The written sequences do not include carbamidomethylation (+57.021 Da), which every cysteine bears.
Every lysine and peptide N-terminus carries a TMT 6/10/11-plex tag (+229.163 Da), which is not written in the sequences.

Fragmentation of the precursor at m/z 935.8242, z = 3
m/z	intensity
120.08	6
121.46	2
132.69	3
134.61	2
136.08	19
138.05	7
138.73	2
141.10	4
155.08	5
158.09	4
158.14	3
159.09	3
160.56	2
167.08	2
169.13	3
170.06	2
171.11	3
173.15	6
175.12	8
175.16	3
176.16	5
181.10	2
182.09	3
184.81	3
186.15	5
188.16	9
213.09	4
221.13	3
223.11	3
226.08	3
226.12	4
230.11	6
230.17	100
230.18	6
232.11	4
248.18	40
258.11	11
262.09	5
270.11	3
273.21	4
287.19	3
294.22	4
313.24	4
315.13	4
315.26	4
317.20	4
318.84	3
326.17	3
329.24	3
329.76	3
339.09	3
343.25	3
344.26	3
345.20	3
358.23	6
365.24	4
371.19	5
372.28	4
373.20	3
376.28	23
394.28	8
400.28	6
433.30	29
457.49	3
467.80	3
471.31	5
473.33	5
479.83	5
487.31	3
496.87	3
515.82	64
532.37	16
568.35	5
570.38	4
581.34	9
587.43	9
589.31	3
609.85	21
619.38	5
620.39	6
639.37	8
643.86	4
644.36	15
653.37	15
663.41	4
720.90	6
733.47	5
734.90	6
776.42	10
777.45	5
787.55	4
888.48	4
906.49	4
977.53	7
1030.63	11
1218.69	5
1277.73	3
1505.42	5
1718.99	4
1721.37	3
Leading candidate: KVTAGDMGSYTCVAENMVGK
Assignment confidence: 0.99
Elemental formula: C111[13C]12H204N27[15N]3O37S3 | Share of listed intensity explained: 54% | Backbone bonds with an ion: 14 of 19 | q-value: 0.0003 | Order not shown by the fragments: V2-T3, A4-D6, T11-V13
Assignments:
136.08  imm Y
230.11  internal-TAG
230.17  tag ion
294.22  b1²⁺
315.13  internal-AEN
376.28  y1
394.28  b3²⁺
433.30  y2
515.82  b6²⁺
532.37  y3
581.34  b7²⁺
587.43  b1
609.85  b8²⁺
644.36  b9-H2O²⁺
653.37  b9²⁺
663.41  y4
734.90  b10²⁺
776.42  b11-H2O²⁺
777.45  y5
787.55  b3
888.48  y6-H2O
906.49  y6
977.53  y7
1030.63  b6
1218.69  b8

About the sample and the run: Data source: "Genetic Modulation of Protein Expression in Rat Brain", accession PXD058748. Organism(s): Rattus norvegicus. The proteins had been digested by trypsin. For these measurements the instrument was Orbitrap Fusion and fragmentation was done by HCD.